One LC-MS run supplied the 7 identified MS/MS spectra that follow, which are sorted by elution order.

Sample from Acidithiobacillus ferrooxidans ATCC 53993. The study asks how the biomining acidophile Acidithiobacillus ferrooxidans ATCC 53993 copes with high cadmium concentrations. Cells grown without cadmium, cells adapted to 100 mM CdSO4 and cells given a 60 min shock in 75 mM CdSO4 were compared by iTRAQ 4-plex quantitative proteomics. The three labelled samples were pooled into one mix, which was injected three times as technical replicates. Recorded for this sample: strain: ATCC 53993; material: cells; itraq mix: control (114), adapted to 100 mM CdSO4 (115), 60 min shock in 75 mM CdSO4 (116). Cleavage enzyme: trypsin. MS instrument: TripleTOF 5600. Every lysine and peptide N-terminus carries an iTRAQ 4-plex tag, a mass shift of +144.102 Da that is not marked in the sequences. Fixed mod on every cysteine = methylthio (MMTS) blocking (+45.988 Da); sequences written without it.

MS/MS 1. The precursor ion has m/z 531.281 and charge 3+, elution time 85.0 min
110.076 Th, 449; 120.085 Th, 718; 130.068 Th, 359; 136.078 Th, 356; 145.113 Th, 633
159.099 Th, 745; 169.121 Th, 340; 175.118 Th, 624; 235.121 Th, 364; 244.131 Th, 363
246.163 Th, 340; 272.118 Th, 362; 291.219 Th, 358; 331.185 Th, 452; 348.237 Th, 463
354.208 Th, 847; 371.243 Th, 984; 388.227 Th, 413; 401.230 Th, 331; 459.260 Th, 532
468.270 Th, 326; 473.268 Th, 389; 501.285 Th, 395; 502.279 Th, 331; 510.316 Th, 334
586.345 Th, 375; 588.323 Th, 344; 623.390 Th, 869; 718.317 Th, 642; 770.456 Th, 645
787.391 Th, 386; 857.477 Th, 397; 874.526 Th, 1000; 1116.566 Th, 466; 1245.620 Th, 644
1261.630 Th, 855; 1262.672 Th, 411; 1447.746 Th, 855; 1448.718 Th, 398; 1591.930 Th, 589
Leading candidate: WGAGSDSFLRPVR (probable, 90%)
Backbone bonds with an ion: 4 of 12 | Organism: Acidithiobacillus ferrooxidans | Stretches of unproven order: G2-D6, S7-R10, P11-V12
Peak identities: y7+ 874.526; y3+ 371.243; y5-NH3+ 623.390; y3-NH3+ 354.208; y6-NH3+ 770.456; b6+ 718.317; y1+ 175.118; y10-NH3+ 1116.566; b1+ 331.185; y4-NH3+ 510.316

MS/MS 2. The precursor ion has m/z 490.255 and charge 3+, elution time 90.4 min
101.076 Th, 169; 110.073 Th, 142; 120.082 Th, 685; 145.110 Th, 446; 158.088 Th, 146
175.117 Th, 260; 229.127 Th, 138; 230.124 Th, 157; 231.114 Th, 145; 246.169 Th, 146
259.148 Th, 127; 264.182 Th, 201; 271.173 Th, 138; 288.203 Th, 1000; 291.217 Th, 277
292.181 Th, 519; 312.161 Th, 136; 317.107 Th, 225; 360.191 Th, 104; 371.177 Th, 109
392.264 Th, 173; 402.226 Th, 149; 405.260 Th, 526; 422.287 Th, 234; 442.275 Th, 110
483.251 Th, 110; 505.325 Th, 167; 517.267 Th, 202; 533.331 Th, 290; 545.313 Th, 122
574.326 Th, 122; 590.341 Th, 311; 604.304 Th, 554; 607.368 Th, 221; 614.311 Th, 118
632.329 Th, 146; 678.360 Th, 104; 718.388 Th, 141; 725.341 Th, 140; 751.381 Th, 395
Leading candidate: FLQGQFSNDLR (secure, 99%)
Backbone bonds with an ion: 8 of 10 | Organism: Acidithiobacillus ferrooxidans | Stretches of unproven order: Q3-G4, N8-D9
Peak identities: y2+ 288.203; imm. F 120.082; y5+ 604.304; b2+ 405.260; b1+ 292.181; intact tag 145.110; y6+ 751.381; b4+ 590.341; y1+ 175.117; int SND 317.107; y4+ 517.267; a1+ 264.182; a3+ 505.325; b5+ 718.388; y2-NH3+ 271.173

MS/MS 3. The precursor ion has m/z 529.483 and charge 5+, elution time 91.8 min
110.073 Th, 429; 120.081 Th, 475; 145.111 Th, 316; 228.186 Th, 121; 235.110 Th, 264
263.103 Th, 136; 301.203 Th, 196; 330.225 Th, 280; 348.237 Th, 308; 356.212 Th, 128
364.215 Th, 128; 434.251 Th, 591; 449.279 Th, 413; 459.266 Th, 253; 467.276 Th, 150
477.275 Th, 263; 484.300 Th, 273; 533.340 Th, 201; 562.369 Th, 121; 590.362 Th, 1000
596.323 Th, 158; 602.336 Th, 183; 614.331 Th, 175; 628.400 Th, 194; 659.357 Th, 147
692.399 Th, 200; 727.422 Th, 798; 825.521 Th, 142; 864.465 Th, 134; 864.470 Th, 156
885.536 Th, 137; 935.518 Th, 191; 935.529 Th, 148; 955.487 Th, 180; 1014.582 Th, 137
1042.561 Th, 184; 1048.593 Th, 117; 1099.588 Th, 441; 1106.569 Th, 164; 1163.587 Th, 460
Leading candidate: AGM(ox)KPTSEGVADFLAHHGKEL (probable, 90%)
Backbone bonds with an ion: 9 of 20 | Stretches of unproven order: A1-K4, P5-E8, V10-F13, K19-L21
Peak identities: y4+ 590.362; y5+ 727.422; imm. F 120.081; b9+ 1163.587; b9-CH4SO+ 1099.588; imm. H 110.073; int GK 330.225; y7-H2O++ 459.266; y3+ 533.340; b4+ 692.399; b4-CH4SO+ 628.400; y7+ 935.518; b8+ 1106.569; int HGKE 596.323; y6+ 864.470; int DF 263.103; y5++ 364.215; y8+ 1048.593

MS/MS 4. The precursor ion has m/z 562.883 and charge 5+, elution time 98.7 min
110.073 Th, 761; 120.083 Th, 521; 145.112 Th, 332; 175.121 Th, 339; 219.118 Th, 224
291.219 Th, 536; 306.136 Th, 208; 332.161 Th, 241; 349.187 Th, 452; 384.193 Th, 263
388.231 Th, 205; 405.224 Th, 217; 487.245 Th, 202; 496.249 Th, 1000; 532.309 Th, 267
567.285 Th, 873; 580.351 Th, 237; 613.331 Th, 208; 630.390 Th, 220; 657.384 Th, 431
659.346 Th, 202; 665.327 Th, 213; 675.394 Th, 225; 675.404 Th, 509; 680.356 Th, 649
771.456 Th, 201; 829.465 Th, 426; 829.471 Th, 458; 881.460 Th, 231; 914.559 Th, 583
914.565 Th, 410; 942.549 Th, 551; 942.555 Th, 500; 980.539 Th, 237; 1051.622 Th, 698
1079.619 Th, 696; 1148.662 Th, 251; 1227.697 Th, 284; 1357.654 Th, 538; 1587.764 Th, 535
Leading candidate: GNSKPGIHCEFTPGQENLAFSSR (probable, 90%)
Backbone bonds with an ion: 9 of 22 | Stretches of unproven order: G1-K4, P5-G6, C9-E10, F11-L18
Peak identities: y4+ 496.249; y5+ 567.285; imm. H 110.073; a8+ 1051.622; b8+ 1079.619; b10+ 1357.654; b12-H2O+ 1587.764; imm. F 120.083; b4+ 675.404; b7+ 942.555; b6+ 829.471; y3+ 349.187; b4-H2O+ 657.384; a7+ 914.565; y1+ 175.121; y3-NH3+ 332.161; int PGIH 405.224

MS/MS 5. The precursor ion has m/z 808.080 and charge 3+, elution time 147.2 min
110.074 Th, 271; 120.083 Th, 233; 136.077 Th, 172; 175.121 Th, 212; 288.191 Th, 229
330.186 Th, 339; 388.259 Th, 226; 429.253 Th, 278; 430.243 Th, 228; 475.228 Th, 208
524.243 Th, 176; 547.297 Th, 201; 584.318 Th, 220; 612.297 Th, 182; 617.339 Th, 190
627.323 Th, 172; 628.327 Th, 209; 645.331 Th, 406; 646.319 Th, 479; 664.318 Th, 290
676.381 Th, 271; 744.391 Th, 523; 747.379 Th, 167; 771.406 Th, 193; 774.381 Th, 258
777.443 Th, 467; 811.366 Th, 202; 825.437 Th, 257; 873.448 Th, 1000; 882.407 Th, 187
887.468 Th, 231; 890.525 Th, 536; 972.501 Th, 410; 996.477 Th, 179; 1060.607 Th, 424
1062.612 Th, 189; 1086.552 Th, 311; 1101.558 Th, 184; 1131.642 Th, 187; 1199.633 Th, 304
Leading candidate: IM(ox)DGSFANQVLAQIHLYGER (secure, 99%)
Backbone bonds with an ion: 10 of 19 | Organism: Acidithiobacillus ferrooxidans | Stretches of unproven order: I1-S5, Q9-V10, A12-Q13, H15-L16, Y17-E19
Peak identities: y9+ 1086.552; y10+ 1199.633; b5+ 664.318; y6+ 774.381; imm. F 120.083; y7+ 887.468; y1+ 175.121; b6+ 811.366; b7+ 882.407; b8+ 996.477; y4+ 524.243; imm. Y 136.077; b6-CH4SO+ 747.379

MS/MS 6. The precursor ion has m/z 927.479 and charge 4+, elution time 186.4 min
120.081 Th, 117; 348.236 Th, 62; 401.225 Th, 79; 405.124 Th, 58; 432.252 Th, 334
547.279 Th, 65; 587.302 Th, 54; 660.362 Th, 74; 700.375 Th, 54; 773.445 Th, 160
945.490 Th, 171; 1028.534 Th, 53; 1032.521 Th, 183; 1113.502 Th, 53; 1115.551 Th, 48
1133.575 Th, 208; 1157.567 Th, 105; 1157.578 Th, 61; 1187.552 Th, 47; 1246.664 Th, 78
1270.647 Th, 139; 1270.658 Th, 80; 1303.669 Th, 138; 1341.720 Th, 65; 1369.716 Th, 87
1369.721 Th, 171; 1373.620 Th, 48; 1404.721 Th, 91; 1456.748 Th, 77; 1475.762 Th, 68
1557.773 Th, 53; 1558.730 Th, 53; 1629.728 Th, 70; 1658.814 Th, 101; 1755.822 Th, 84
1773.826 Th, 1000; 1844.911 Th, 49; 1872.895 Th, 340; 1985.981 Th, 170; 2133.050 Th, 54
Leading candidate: AGQWLGRDELVSSDDVLFVATGLTSGDILDGVTR (secure, 99%)
Backbone bonds with an ion: 24 of 33 | Organism: Acidithiobacillus ferrooxidans | Stretches of unproven order: A1-Q3, G6-D8, S13-D14, G26-D27, G31-R34
Peak identities: b15+ 1773.826; b16+ 1872.895; y4+ 432.252; y11+ 1133.575; y10+ 1032.521; y9+ 945.490; b11+ 1369.721; b17+ 1985.981; y7+ 773.445; y13+ 1303.669; imm. F 120.081; b14+ 1658.814; y14+ 1404.721; b15-H2O+ 1755.822; b10+ 1270.658; b3+ 401.225; y12+ 1246.664; b12+ 1456.748; y6+ 660.362; y15+ 1475.762; y5+ 547.279; a11+ 1341.720; b9+ 1157.578; int SSDD 405.124; b18+ 2133.050; b4+ 587.302; b5+ 700.375; b8+ 1028.534; y16-NH3+ 1557.773; a16+ 1844.911; y11-H2O+ 1115.551

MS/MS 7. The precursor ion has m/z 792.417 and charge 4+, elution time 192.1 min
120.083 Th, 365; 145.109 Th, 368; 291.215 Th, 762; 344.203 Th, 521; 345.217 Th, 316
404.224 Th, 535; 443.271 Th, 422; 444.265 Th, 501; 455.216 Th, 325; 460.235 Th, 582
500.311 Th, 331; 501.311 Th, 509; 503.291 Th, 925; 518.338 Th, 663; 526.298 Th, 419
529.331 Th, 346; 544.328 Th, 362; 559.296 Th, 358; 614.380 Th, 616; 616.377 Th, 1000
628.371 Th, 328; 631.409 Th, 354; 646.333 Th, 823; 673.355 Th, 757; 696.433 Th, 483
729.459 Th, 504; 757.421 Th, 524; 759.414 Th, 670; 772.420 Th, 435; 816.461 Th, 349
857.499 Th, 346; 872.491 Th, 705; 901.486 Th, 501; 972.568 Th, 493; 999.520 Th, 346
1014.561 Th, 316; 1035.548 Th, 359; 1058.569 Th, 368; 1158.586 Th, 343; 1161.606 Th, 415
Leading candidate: TSAVLLSTEDWEAIQETLYLLSVPGMR (probable, 90%)
Backbone bonds with an ion: 11 of 26 | Organism: Acidithiobacillus ferrooxidans | Stretches of unproven order: T1-A3, S7-D10, W11-L18, P24-R27
Peak identities: b5+ 616.377; b4+ 503.291; y6+ 646.333; y8+ 872.491; y7+ 759.414; y4+ 460.235; b3+ 404.224; b6+ 729.459; y16-H2O++ 901.486; b10+ 1161.606; intact tag 145.109; y9+ 1035.548; y5+ 559.296
Probable co-eluting peptide: GAAVTEVEIEGVLHEYSSIEGVQEDVVDILLNLK (5+, m/z 792.03): y1+ 291.215; b3+ 344.203; b4+ 443.271; y3+ 518.338; b6+ 673.355